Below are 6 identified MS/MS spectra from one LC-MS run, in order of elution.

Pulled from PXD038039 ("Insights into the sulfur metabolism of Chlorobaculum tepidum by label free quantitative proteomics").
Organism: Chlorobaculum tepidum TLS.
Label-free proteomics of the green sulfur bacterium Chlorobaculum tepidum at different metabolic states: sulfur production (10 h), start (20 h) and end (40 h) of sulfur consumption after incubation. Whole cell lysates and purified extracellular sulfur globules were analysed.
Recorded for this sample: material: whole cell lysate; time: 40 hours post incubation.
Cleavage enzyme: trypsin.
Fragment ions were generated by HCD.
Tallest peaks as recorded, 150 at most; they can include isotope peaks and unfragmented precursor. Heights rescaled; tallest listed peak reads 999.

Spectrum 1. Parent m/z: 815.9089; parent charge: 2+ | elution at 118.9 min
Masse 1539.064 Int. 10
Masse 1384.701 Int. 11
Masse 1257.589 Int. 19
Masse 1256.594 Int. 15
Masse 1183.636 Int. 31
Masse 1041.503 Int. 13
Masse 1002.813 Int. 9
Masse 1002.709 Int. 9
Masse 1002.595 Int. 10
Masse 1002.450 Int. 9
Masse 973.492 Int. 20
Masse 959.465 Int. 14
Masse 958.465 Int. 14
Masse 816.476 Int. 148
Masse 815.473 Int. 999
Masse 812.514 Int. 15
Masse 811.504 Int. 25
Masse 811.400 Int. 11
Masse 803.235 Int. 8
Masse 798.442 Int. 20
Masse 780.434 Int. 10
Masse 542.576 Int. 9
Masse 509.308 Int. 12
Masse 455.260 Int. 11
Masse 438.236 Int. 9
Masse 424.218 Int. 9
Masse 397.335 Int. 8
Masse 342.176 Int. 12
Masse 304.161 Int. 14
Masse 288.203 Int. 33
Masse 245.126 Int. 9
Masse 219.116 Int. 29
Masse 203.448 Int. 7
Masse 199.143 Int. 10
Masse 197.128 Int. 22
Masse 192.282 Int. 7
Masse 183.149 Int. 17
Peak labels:
mz,ion
304.16,y2
973.49,y8
1183.64,y10
1384.70,y12
219.12,a2
Possible sequences:
- M(ox)VSNPLALELQDER (90%)
Modifications: oxidation on M1; Share of listed intensity explained: 6%

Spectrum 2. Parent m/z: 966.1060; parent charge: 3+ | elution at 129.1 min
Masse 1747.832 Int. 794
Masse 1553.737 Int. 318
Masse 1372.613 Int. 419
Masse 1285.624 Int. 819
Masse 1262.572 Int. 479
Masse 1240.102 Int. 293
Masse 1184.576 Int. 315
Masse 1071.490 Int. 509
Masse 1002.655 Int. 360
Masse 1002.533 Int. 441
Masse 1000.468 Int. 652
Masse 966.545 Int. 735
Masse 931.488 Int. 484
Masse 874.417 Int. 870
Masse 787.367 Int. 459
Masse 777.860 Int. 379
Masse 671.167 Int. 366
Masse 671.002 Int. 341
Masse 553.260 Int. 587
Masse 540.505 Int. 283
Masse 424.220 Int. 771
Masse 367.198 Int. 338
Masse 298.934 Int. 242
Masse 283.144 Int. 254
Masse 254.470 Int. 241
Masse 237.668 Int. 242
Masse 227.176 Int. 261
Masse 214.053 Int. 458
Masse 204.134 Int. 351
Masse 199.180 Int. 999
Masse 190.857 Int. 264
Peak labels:
mz,ion
204.13,y2
367.20,y3
424.22,y4
553.26,y5
787.37,y7
1262.57,y11
227.18,b2
1000.47,b9
1372.61,b13
199.18,a2
Possible sequences:
- LIESGHAYESNGNVYFDVNSFEGYGK (90%)
Modifications: none; Share of listed intensity explained: 37%

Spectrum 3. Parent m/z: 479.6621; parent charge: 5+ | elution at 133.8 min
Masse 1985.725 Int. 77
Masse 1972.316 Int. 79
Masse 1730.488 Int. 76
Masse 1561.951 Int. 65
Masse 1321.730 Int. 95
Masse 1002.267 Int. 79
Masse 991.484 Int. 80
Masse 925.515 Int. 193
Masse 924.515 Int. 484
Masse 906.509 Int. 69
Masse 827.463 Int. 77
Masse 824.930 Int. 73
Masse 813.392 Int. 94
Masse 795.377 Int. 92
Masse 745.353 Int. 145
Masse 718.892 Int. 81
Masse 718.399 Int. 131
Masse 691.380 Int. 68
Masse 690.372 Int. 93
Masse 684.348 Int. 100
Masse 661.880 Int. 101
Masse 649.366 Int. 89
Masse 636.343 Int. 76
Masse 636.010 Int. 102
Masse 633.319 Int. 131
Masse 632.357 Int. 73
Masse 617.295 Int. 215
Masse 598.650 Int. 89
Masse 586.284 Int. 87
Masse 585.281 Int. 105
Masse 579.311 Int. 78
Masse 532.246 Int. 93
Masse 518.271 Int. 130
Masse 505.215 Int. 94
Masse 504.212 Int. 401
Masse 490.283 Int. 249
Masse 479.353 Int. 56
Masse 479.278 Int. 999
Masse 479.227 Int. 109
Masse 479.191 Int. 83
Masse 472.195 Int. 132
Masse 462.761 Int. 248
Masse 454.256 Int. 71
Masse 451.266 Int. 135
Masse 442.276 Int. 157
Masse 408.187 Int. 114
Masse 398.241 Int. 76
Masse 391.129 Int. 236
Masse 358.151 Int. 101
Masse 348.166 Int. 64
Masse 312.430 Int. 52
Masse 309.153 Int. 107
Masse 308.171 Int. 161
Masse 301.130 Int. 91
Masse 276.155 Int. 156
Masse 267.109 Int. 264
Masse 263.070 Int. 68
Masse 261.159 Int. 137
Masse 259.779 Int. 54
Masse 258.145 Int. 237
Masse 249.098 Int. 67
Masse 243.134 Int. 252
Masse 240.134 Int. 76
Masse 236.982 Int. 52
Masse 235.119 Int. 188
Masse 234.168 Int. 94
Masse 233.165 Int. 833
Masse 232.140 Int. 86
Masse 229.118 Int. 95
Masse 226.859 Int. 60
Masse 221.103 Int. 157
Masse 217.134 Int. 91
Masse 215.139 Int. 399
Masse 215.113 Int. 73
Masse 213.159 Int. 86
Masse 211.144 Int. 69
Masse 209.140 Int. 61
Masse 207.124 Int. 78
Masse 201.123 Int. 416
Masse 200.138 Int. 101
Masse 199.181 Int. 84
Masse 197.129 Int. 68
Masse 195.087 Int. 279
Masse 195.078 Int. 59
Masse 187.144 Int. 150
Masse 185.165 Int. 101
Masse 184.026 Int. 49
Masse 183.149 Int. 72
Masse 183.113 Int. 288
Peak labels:
mz,ion
276.16,y2
490.28,y4
827.46,y7
924.52,y8
462.76,y8^2+
718.40,y13^2+
579.31,y15^3+
636.01,y17^3+
261.16,b2
258.15,y2-18
906.51,y8-18
233.17,a2
308.17,internal LGH
358.15,internal GHY
398.24,internal PTAK
472.20,internal GHYN
649.37,internal PHTVTI
234.17,a2 13C
636.34,y17^3+ 13C
925.52,y8 13C
Possible sequences:
- FLEVLGHYNPTAKPHTVTIEK (90%)
Modifications: none; Share of listed intensity explained: 29%

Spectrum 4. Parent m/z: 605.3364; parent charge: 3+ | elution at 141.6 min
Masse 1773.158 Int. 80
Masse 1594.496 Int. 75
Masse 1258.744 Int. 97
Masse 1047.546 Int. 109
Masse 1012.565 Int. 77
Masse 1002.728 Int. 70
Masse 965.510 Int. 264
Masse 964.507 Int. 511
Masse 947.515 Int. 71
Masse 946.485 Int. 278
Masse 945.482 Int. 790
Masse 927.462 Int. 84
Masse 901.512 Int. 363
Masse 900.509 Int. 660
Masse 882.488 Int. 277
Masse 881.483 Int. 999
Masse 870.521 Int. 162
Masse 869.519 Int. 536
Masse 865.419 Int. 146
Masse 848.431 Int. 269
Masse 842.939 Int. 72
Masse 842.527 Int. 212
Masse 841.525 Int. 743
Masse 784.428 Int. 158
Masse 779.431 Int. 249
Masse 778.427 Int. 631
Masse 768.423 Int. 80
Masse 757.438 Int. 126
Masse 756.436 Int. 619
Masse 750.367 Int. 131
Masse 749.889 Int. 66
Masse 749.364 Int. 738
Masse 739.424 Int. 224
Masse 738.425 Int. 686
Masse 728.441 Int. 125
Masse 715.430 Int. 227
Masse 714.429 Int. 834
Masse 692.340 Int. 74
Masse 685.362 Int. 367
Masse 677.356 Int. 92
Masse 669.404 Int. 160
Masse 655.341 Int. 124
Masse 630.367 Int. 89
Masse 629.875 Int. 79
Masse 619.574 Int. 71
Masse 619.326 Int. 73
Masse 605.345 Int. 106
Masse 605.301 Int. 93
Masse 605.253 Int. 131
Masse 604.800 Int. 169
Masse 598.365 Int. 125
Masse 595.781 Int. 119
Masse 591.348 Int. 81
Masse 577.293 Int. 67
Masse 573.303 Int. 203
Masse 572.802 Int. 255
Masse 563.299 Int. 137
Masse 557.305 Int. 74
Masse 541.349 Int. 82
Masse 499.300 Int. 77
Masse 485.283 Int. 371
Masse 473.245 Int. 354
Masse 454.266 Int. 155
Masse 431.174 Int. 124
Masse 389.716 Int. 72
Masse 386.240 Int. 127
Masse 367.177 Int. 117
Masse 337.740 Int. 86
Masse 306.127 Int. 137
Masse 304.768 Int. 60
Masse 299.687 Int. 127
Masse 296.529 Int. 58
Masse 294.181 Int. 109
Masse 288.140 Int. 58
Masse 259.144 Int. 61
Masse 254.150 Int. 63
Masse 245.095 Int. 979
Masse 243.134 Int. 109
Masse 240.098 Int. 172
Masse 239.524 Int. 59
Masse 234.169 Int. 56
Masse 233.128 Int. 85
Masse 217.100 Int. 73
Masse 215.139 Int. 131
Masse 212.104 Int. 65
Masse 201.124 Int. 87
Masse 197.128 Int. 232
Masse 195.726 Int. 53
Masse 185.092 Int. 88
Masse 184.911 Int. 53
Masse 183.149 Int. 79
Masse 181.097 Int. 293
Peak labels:
mz,ion
563.30,y5
692.34,y6
749.36,y7
848.43,y8
945.48,y9
473.25,y9^2+
485.28,b4
598.37,b5
299.69,b5^2+
669.40,b6
756.44,b7
869.52,b8
499.30,y5-64
685.36,y7-64
784.43,y8-64
881.48,y9-64
738.43,b7-18
728.44,a7
841.53,a8
254.15,internal PVG
739.42,b7-18 13C
750.37,y7 13C
757.44,b7 13C
842.53,a8 13C
870.52,b8 13C
882.49,y9-64 13C
946.49,y9 13C
Possible sequences:
- RTNILASIPVGEAM(ox)LGR (99%)
Modifications: oxidation on M14; Share of listed intensity explained: 46%

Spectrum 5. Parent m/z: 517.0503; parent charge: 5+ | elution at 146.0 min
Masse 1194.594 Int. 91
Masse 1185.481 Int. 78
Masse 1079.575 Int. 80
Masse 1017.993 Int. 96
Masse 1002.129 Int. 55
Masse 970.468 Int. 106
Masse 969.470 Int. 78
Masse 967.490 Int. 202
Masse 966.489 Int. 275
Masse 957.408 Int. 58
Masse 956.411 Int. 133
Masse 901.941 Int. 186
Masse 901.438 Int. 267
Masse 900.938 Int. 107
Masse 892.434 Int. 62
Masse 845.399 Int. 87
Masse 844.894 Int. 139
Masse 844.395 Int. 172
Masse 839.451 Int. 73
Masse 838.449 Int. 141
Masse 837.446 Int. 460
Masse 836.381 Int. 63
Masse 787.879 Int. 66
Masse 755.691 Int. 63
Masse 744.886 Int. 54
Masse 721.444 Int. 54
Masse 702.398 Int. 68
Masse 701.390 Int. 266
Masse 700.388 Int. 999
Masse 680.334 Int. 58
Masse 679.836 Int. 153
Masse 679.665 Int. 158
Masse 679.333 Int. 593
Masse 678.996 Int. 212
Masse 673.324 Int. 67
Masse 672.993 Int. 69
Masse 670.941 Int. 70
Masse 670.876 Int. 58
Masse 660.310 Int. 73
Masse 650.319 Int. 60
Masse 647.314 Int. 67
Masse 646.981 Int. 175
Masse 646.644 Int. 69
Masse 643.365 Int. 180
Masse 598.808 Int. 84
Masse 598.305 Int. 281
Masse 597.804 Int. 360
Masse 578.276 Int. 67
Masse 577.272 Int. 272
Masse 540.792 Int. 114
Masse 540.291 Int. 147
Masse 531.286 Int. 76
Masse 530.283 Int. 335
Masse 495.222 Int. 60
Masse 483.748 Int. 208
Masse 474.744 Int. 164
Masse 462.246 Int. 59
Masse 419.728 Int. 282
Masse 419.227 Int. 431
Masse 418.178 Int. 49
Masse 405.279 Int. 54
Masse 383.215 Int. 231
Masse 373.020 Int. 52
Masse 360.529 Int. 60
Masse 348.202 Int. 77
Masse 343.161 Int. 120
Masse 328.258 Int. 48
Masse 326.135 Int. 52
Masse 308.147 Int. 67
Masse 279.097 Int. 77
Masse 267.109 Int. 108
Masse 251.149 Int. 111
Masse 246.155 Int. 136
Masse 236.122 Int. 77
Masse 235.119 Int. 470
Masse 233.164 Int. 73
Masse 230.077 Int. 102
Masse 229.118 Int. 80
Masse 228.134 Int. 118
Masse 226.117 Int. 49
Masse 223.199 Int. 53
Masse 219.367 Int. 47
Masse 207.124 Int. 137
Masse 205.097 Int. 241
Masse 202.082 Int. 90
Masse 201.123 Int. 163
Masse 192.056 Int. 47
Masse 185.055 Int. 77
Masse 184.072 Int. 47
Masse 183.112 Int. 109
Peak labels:
mz,ion
246.16,y2
383.22,y3
530.28,y4
643.37,y5
700.39,y6
837.45,y7
419.23,y7^2+
966.49,y8
483.75,y8^2+
1079.58,y9
540.29,y9^2+
360.53,y9^3+
1194.59,y10
597.80,y10^2+
679.33,y11^2+
844.40,y14^2+
900.94,y15^2+
969.47,y16^2+
646.64,y16^3+
1017.99,y17^2+
679.00,y17^3+
205.10,b2
474.74,y8-18^2+
201.12,internal DI-28
202.08,internal ND-28
207.12,internal PH-28
228.13,internal IN
229.12,internal DI
230.08,internal ND
235.12,internal PH
251.15,internal HL
267.11,internal EH
279.10,internal YD
343.16,internal IND
348.20,internal PHL
462.25,internal PHLN
495.22,internal DIEH
577.27,internal PHLND
236.12,internal PH 13C
419.73,y7^2+ 13C
531.29,y4 13C
540.79,y9^2+ 13C
578.28,internal PHLND 13C
598.31,y10^2+ 13C
598.81,y10^2+ 13C2
679.84,y11^2+ 13C
680.33,y11^2+ 13C2
701.39,y6 13C
702.40,y6 13C2
838.45,y7 13C
839.45,y7 13C2
844.89,y14^2+ 13C
845.40,y14^2+ 13C2
967.49,y8 13C
Possible sequences:
- GFINDPHLNDTYDIEHGLFHAR (99%)
Modifications: none; Share of listed intensity explained: 78%

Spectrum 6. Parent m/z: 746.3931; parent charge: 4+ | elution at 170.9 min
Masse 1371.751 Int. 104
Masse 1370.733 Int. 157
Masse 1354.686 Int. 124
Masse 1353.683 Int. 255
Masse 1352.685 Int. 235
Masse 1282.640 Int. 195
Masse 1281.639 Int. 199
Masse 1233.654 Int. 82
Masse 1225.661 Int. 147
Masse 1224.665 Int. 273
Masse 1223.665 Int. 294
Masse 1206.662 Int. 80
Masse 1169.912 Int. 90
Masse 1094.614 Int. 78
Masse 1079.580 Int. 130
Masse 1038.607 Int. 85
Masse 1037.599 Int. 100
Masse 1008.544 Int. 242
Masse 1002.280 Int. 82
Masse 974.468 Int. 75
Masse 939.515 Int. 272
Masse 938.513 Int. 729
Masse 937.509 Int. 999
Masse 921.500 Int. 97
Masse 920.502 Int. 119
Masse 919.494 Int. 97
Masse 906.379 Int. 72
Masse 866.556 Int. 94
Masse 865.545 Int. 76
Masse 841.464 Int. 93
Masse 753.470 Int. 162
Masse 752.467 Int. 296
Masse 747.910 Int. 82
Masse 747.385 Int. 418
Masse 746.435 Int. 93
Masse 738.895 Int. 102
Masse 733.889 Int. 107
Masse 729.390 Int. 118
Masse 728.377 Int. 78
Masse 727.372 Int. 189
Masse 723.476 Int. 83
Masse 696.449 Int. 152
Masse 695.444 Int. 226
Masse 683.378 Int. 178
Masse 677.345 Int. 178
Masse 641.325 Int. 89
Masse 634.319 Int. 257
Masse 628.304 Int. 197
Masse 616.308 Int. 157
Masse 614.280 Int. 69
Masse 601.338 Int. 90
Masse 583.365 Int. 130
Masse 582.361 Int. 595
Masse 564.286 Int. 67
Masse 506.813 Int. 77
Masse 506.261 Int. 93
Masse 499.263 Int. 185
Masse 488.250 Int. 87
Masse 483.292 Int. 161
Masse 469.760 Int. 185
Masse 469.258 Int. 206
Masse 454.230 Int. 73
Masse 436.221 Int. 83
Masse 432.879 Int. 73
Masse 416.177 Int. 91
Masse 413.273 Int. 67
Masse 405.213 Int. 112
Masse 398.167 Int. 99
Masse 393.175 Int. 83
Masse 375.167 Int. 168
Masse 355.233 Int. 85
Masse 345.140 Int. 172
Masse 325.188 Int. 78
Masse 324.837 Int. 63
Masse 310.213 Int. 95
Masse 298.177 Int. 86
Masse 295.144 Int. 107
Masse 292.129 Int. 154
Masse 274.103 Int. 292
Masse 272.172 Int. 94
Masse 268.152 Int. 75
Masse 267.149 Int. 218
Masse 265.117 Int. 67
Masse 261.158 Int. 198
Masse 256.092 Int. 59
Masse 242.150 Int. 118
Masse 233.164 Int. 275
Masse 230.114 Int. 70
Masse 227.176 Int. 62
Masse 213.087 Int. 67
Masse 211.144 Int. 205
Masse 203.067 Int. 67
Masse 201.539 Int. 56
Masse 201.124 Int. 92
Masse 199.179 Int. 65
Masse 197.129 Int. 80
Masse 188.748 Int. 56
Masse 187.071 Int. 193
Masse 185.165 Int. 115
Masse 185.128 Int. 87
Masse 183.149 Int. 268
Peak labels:
mz,ion
261.16,y2
499.26,y4
628.30,y5
727.37,y6
937.51,y8
469.26,y8^2+
1008.54,y9
1079.58,y10
1281.64,y12
641.33,y12^2+
1352.69,y13
483.29,b5
242.15,b5^2+
582.36,b6
695.44,b7
752.47,b8
865.55,b9
1037.60,b11
1094.61,b12
1223.67,b13
1370.73,b14
919.49,y8-18
1233.65,b25-18^2+
183.15,internal PL-28
185.13,internal IA
187.07,internal GE
203.07,internal SD
211.14,internal PL
256.09,internal ASD-18
267.15,internal FF-28
274.10,internal ASD
295.14,internal FF
298.18,internal SPL
310.21,internal PLV
345.14,internal ASDA
268.15,internal FF-28 13C
469.76,y8^2+ 13C
583.37,b6 13C
696.45,b7 13C
728.38,y6 13C
753.47,b8 13C
938.51,y8 13C
939.52,y8 13C2
1038.61,b11 13C
1224.67,b13 13C
1225.66,b13 13C2
1282.64,y12 13C
1353.68,y13 13C
1354.69,y13 13C2
Possible sequences:
- KGSPLVIGLGDGEFFIASDAAPIVEHTNK (99%)
Modifications: none; Share of listed intensity explained: 64%